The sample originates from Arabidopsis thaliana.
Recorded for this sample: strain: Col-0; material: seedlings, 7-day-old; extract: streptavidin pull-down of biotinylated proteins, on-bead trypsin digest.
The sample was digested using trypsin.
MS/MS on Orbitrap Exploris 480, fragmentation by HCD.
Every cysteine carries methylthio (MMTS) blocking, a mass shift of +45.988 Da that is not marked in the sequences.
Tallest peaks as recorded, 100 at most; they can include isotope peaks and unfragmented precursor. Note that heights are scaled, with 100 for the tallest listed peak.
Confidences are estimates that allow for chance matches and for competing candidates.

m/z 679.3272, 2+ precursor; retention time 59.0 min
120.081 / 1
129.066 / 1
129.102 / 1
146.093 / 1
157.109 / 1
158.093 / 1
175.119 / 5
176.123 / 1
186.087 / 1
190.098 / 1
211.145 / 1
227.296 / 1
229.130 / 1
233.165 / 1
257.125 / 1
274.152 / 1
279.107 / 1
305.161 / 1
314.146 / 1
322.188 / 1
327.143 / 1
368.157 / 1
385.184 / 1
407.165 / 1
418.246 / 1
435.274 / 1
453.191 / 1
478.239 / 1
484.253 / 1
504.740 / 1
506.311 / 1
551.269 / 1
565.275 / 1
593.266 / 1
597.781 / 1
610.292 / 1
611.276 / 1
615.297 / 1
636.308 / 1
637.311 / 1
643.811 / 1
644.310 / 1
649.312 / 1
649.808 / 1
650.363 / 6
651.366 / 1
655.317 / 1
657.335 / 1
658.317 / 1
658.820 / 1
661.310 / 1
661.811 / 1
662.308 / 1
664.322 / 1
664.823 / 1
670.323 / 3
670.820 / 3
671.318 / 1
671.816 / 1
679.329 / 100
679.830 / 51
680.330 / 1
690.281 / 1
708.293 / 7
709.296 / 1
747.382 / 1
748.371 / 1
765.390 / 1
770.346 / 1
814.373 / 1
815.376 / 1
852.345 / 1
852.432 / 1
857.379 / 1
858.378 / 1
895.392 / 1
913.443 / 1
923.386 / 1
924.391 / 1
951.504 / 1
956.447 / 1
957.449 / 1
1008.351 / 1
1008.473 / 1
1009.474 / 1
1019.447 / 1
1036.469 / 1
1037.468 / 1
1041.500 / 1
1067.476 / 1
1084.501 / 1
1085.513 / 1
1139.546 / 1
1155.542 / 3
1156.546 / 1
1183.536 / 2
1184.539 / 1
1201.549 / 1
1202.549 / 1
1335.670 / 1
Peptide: no peptide assigned
Observed mass: 1356.640 Da